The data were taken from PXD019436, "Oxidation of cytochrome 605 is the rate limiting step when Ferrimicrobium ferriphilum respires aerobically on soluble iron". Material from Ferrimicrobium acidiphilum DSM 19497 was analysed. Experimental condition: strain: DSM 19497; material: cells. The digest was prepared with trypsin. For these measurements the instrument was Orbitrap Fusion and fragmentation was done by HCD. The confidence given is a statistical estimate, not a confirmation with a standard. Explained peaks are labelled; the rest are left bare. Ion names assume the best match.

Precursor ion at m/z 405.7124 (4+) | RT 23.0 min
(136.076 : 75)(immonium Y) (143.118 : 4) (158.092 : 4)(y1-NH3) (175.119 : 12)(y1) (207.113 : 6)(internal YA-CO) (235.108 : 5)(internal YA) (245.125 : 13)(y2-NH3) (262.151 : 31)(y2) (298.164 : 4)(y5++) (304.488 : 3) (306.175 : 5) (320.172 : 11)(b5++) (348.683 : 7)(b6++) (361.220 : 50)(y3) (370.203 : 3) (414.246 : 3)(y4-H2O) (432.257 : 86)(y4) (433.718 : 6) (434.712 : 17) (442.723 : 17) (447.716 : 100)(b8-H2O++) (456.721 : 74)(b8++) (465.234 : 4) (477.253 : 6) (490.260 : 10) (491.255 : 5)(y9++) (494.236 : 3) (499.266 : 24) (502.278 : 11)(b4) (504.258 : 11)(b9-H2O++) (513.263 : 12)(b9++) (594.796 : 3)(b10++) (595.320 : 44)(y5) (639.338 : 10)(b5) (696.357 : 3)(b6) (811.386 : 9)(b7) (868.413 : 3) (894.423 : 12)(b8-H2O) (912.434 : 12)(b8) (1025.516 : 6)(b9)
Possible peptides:
- RPTFHGDTIYAVSR (confidence 99%)
Elemental formula: C72H110N22O21
Theoretical neutral mass: 1618.8216 Da
Mass error: -0.7 ppm
Backbone bonds with an ion: 10 of 13
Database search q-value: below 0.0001
Protein match: Bifunctional protein PaaZ (paaZ1, A0A0D8FY10)
Position in protein: 99-112
Residues the ladder does not order: R1-F4